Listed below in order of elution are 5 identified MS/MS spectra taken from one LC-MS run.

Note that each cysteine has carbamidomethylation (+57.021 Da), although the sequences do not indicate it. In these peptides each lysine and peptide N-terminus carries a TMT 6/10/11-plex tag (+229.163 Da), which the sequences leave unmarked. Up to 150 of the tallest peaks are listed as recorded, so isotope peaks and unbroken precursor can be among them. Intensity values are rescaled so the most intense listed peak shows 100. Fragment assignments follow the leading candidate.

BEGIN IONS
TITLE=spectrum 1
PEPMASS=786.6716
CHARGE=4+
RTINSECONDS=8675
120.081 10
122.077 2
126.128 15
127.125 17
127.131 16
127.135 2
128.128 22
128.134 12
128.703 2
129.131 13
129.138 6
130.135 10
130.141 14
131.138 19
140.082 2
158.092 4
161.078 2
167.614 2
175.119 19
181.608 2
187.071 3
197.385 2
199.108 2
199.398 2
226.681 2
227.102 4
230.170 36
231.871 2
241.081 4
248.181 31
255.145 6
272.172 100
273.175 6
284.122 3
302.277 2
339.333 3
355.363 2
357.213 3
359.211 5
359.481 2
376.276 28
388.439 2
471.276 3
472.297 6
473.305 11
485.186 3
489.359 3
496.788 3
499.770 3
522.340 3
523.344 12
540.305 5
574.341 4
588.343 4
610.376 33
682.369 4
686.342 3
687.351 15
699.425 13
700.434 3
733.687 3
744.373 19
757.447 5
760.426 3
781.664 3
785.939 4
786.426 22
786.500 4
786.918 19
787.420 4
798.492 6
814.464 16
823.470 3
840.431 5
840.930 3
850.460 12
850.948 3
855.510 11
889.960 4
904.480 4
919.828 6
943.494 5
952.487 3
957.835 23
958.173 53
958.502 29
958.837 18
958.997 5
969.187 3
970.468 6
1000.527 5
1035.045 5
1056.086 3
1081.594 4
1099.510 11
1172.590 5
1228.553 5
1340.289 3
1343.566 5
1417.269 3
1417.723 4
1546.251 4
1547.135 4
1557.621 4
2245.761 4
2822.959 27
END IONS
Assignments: y1 +K = 376.276 | y2 +L = 489.359 | y6++ = 473.305 | y12++ = 840.431 | y13++ +V = 889.960 | y18++ = 1172.590 | b1 +E = 359.211 | b2 +I = 472.297 | b4 +IN = 699.425 | b5 +V = 798.492 | b6 +G = 855.510 | b7++ +H = 496.788 | b8++ +S = 540.305 | b10++ +FH = 682.369 | parent-H2O++++ = 781.664 | imm F = 120.081 | tag ion = 230.170 | reporter ion = 126.128 | reporter ion = 127.125 | reporter ion = 127.131 | reporter ion = 127.135 | reporter ion = 128.128 | reporter ion = 128.134 | reporter ion = 129.131 | reporter ion = 129.138 | reporter ion = 130.135 | reporter ion = 130.141 | reporter ion = 131.138 | b4 13C = 700.434 | y12++ 13C = 840.930
Rank 1: EIINVGHSFHVNFEDNDNRSVLK with an M+2 precursor
Estimated confidence: confident
Species: Homo sapiens | Observed mass: 3142.657 Da (M+2 peak)

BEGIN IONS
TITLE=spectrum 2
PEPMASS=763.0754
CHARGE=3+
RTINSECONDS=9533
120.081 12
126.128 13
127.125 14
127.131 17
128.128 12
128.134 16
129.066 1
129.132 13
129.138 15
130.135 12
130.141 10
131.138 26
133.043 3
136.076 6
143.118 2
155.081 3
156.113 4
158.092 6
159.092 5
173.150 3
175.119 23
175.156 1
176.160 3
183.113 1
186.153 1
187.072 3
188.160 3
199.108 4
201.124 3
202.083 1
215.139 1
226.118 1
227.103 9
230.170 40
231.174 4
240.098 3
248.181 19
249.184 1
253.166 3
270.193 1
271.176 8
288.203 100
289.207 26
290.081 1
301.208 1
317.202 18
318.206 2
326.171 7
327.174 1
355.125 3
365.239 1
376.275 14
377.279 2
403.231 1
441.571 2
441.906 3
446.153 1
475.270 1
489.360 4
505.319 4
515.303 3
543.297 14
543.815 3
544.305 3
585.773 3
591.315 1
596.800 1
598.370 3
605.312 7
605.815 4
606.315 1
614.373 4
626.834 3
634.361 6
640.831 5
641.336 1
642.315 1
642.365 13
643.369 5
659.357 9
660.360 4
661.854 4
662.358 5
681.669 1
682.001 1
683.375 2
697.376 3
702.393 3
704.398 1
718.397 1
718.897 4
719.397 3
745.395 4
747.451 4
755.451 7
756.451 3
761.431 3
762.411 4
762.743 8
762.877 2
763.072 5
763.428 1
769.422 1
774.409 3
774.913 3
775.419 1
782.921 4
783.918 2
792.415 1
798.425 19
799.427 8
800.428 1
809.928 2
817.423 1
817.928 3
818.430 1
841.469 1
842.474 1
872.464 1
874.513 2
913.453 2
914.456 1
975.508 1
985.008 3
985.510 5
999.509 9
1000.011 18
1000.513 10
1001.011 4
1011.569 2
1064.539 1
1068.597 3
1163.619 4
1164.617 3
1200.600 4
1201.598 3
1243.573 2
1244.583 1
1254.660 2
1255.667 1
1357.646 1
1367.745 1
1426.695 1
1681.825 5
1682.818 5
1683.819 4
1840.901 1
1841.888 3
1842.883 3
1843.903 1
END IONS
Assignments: y1 +R = 175.119 | y2 +L = 288.203 | y3 +D = 403.231 | y5 +LW = 702.393 | y18++ = 985.008 | b1 +S = 317.202 | b3 +PE = 543.297 | b4 +V = 642.365 | b5 +L = 755.451 | b6 +S = 842.474 | b10 = 1200.600 | b14++ = 792.415 | b17++ +LWD = 999.509 | y1-NH3 = 158.092 | y2-H2O = 270.193 | y2-NH3 = 271.176 | y6-NH3 = 841.469 | y8-NH3 = 1011.569 | y9-NH3 = 1068.597 | y13-NH3 = 1426.695 | a3 = 515.303 | a4 = 614.373 | parent+++ = 762.411 | int(GA) = 129.066 | int(LS-H2O) = 183.113 | int(GE) = 187.072 | int(PE-CO) = 199.108 | int(LS) = 201.124 | int(SGG) = 202.083 | int(PE) = 227.103 | int(PEV) = 326.171 | imm W = 159.092 | tag ion = 230.170 | reporter ion = 126.128 | reporter ion = 127.125 | reporter ion = 127.131 | reporter ion = 128.128 | reporter ion = 128.134 | reporter ion = 129.132 | reporter ion = 129.138 | reporter ion = 130.135 | reporter ion = 130.141 | reporter ion = 131.138 | tag ion 13C = 231.174 | y2 13C = 289.207 | b1 13C = 318.206 | int(PEV) 13C = 327.174 | b3 13C = 544.305 | b4 13C = 643.369 | b5 13C = 756.451 | parent+++ 13C = 762.743 | parent+++ 13C2 = 763.072 | y18++ 13C = 985.510 | b17++ 13C = 1000.011 | b17++ 13C2 = 1000.513 | b17++ 13C3 = 1001.011 | b10 13C = 1201.598
Rank 1: SPEVLSGGEDGAVRLWDLR with an M+2 precursor
Estimated confidence: confident
Species: Homo sapiens | Observed mass: 2286.204 Da (M+2 peak)

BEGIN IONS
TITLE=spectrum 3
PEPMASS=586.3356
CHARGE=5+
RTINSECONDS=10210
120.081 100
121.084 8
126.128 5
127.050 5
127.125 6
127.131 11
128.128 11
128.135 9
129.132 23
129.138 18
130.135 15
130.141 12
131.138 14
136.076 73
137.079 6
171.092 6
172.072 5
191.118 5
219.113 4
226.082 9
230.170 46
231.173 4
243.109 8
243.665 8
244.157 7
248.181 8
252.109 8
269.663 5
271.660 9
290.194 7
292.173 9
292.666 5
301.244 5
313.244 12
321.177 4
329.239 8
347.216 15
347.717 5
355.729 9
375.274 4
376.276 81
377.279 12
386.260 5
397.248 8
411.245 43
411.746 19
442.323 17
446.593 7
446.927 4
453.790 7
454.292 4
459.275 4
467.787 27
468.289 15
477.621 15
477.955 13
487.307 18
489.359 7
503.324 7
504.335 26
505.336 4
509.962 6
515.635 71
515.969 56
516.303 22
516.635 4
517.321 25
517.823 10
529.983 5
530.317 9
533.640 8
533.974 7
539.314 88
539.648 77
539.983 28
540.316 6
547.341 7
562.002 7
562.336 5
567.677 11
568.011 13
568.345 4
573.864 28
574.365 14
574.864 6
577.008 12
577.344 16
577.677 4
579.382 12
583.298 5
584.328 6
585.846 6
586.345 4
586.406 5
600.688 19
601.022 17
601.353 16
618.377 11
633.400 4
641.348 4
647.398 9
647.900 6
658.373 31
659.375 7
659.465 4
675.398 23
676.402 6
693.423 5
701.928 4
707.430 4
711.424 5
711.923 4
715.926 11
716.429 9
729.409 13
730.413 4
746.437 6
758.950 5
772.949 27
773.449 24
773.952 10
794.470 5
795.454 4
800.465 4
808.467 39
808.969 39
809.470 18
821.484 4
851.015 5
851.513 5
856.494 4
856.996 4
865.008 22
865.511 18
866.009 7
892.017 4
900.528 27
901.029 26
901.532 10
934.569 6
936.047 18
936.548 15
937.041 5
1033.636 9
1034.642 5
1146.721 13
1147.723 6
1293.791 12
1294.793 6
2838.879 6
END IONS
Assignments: y1 +K = 376.276 | y2 +Q = 504.335 | y3 +N = 618.377 | y4 +G = 675.398 | y5 +A = 746.437 | b1 +V = 329.239 | b2 +L = 442.323 | b3 +H = 579.382 | b3++ = 290.194 | b4 +N = 693.423 | b4++ = 347.216 | b5 +Q = 821.484 | b5++ = 411.245 | b6 +L = 934.569 | b6++ = 467.787 | b7 +V = 1033.636 | b7++ = 517.321 | b8 +L = 1146.721 | b8++ = 573.864 | b9 +F = 1293.791 | b9++ = 647.398 | b10++ +H = 715.926 | b10+++ = 477.621 | b11++ +N = 772.949 | b11+++ = 515.635 | b12++ +A = 808.467 | b12+++ = 539.314 | b13++ +I = 865.008 | b13+++ = 577.008 | b14++ +A = 900.528 | b14+++ = 600.688 | b15++ +A = 936.047 | y2-NH3 = 487.307 | y2-NH3++ = 244.157 | y4-NH3 = 658.373 | y5-NH3 = 729.409 | b6-NH3++ = 459.275 | b13-NH3++ = 856.494 | b14-NH3++ = 892.017 | a1 = 301.244 | int(GN) = 172.072 | int(FA-CO) = 191.118 | int(FA) = 219.113 | int(NQ) = 243.109 | int(HN) = 252.109 | imm F = 120.081 | imm Y = 136.076 | tag ion = 230.170 | reporter ion = 126.128 | reporter ion = 127.125 | reporter ion = 127.131 | reporter ion = 128.128 | reporter ion = 128.135 | reporter ion = 129.132 | reporter ion = 129.138 | reporter ion = 130.135 | reporter ion = 130.141 | reporter ion = 131.138 | imm F 13C = 121.084 | imm Y 13C = 137.079 | tag ion 13C = 231.173 | b4++ 13C = 347.717 | y1 13C = 377.279 | b5++ 13C = 411.746 | b6++ 13C = 468.289 | b10+++ 13C = 477.955 | y2 13C = 505.336 | b11+++ 13C = 515.969 | b11+++ 13C2 = 516.303 | b11+++ 13C3 = 516.635 | b7++ 13C = 517.823 | b12+++ 13C = 539.648 | b12+++ 13C2 = 539.983 | b12+++ 13C3 = 540.316 | b8++ 13C = 574.365 | b8++ 13C2 = 574.864 | b13+++ 13C = 577.344 | b13+++ 13C2 = 577.677 | b14+++ 13C = 601.022 | b14+++ 13C2 = 601.353 | b9++ 13C = 647.900 | y4-NH3 13C = 659.375 | y4 13C = 676.402 | b10++ 13C = 716.429 | y5-NH3 13C = 730.413 | b11++ 13C = 773.449 | b11++ 13C2 = 773.952 | b12++ 13C = 808.969 | b12++ 13C2 = 809.470 | b13-NH3++ 13C = 856.996 | b13++ 13C = 865.511 | b13++ 13C2 = 866.009 | b14++ 13C = 901.029 | b14++ 13C2 = 901.532 | b15++ 13C = 936.548 | b7 13C = 1034.642 | b8 13C = 1147.723 | b9 13C = 1294.793
Rank 1: VLHNQLVLFHNAIAAYFAGNQK with an M+1 precursor
Estimated confidence: confident
Species: Homo sapiens | Observed mass: 2926.642 Da (M+1 peak)

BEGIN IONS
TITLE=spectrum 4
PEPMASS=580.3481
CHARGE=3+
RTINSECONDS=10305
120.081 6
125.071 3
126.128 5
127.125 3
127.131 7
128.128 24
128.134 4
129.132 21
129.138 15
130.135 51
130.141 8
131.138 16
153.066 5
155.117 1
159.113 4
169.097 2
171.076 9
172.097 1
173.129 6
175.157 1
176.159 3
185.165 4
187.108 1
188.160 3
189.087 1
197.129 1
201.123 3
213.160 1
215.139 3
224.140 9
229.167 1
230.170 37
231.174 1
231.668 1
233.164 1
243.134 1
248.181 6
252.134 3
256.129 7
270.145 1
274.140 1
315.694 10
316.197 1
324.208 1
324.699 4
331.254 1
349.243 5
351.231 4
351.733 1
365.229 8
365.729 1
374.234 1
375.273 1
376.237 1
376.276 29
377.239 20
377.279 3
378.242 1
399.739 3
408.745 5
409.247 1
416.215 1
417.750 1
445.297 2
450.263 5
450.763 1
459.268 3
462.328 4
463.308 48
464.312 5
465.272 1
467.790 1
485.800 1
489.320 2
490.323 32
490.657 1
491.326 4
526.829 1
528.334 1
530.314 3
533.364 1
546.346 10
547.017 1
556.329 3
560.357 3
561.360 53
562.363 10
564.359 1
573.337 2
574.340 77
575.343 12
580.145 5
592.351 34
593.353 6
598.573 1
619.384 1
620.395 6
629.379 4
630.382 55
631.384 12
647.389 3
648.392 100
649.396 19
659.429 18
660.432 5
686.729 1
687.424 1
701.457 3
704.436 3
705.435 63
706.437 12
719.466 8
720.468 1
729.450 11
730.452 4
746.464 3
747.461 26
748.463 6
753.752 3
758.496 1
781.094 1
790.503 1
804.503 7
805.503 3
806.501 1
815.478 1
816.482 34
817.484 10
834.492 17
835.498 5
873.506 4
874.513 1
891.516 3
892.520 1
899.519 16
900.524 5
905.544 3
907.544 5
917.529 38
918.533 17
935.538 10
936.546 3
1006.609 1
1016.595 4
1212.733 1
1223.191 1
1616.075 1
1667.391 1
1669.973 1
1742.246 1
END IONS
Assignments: y1 +K = 376.276 | y2 +S = 463.308 | y3 +T(fo) = 592.351 | y4 +L = 705.435 | y5 +V = 804.503 | y6 +T = 905.544 | b1 +F = 377.239 | b2 +L = 490.323 | b3 +A = 561.360 | b4 +S = 648.392 | b5 +V = 747.461 | b6 +S = 834.492 | b7 +T = 935.538 | y2-H2O = 445.297 | y3-H2O = 574.340 | y4-H2O = 687.424 | b4-H2O = 630.382 | b5-H2O = 729.450 | b6-H2O = 816.482 | b7-H2O = 917.529 | b8-H2O = 1016.595 | a1 = 349.243 | a2 = 462.328 | a3 = 533.364 | a4 = 620.395 | a5 = 719.466 | a6 = 806.501 | a7 = 907.544 | int(SV-CO) = 159.113 | int(SV-H2O) = 169.097 | int(ST-H2O) = 171.076 | int(TV-CO) = 173.129 | int(VL-CO) = 185.165 | int(SV) = 187.108 | int(ST) = 189.087 | int(TV) = 201.123 | int(VL) = 213.160 | int(LT(fo)-CO) = 215.139 | int(LT(fo)) = 243.134 | int(SVS-H2O) = 256.129 | int(SVS) = 274.140 | imm F = 120.081 | tag ion = 230.170 | reporter ion = 126.128 | reporter ion = 127.125 | reporter ion = 127.131 | reporter ion = 128.128 | reporter ion = 128.134 | reporter ion = 129.132 | reporter ion = 129.138 | reporter ion = 130.135 | reporter ion = 130.141 | reporter ion = 131.138 | tag ion 13C = 231.174 | y1 13C = 377.279 | b1 13C = 378.242 | y2 13C = 464.312 | b2 13C = 491.326 | b3 13C = 562.363 | y3-H2O 13C = 575.343 | y3 13C = 593.353 | b4-H2O 13C = 631.384 | b4 13C = 649.396 | y4 13C = 706.437 | a5 13C = 720.468 | b5-H2O 13C = 730.452 | b5 13C = 748.463 | y5 13C = 805.503 | b6-H2O 13C = 817.484 | b6 13C = 835.498 | b7-H2O 13C = 918.533 | b7 13C = 936.546
Rank 1: FLASVSTVLT(fo)SK
Estimated confidence: fairly confident
Error: -3.3 ppm | Species: Homo sapiens | Observed mass: 1738.022 Da

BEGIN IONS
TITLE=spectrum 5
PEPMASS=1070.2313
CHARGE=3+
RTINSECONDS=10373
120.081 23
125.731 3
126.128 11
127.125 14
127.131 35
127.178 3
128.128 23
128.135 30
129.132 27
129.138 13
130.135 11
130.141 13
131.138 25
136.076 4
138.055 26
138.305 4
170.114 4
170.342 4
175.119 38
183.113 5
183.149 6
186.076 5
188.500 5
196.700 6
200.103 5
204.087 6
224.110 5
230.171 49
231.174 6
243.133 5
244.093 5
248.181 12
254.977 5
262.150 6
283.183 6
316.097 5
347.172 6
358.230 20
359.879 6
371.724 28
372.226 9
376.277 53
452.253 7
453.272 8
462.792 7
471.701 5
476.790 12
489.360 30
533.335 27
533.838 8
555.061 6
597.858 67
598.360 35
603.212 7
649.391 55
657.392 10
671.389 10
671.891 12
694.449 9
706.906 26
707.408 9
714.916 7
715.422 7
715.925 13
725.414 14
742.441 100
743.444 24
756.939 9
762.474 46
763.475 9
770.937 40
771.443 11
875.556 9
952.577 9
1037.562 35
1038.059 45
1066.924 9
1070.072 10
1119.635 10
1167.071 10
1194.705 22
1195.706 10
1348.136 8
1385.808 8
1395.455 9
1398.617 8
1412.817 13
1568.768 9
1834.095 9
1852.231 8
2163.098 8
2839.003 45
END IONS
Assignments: y1 +K = 376.277 | y2 +L = 489.360 | y3 +C = 649.391 | y4 +L = 762.474 | y5 +I = 875.556 | y7 +ED = 1119.635 | y11 = 1568.768 | b4 = 742.441 | b4++ = 371.724 | b6 +PL = 952.577 | b6++ = 476.790 | b7++ +I = 533.335 | b8 +E = 1194.705 | b8++ = 597.858 | b9++ +F = 671.389 | b10 +A = 1412.817 | b10++ = 706.906 | b11++ +Q = 770.937 | b18++ = 1167.071 | b4-NH3 = 725.414 | int(AQ) = 200.103 | int(IE) = 243.133 | int(QD) = 244.093 | int(FAQ) = 347.172 | int(PLIE) = 453.272 | imm F = 120.081 | tag ion = 230.171 | reporter ion = 126.128 | reporter ion = 127.125 | reporter ion = 127.131 | reporter ion = 128.128 | reporter ion = 128.135 | reporter ion = 129.132 | reporter ion = 129.138 | reporter ion = 130.135 | reporter ion = 130.141 | reporter ion = 131.138 | tag ion 13C = 231.174 | b4++ 13C = 372.226 | b7++ 13C = 533.838 | b8++ 13C = 598.360 | b9++ 13C = 671.891 | b10++ 13C = 707.408 | b4 13C = 743.444 | y4 13C = 763.475 | b11++ 13C = 771.443 | b8 13C = 1195.706
Rank 1: RIQDPLIEFAQVCSSDEDILCLK with an M+1 precursor
Estimated confidence: confident
Species: Homo sapiens | Observed mass: 3207.672 Da (M+1 peak)

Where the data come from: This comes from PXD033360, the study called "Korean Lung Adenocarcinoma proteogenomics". Source species: Homo sapiens. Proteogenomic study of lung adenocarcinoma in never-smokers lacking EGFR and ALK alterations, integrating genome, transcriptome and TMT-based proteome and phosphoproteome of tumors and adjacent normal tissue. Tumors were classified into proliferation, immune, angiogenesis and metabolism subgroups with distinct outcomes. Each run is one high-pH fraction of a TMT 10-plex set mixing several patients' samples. Recorded for this sample: material: lung tissue; clinical group: never-smoker lung adenocarcinoma without EGFR or ALK alteration; extract: tryptic peptides, high-pH reversed-phase fraction, global proteome; fraction: 14. Protease for the digest: trypsin. Instrument and fragmentation method: Q Exactive, HCD.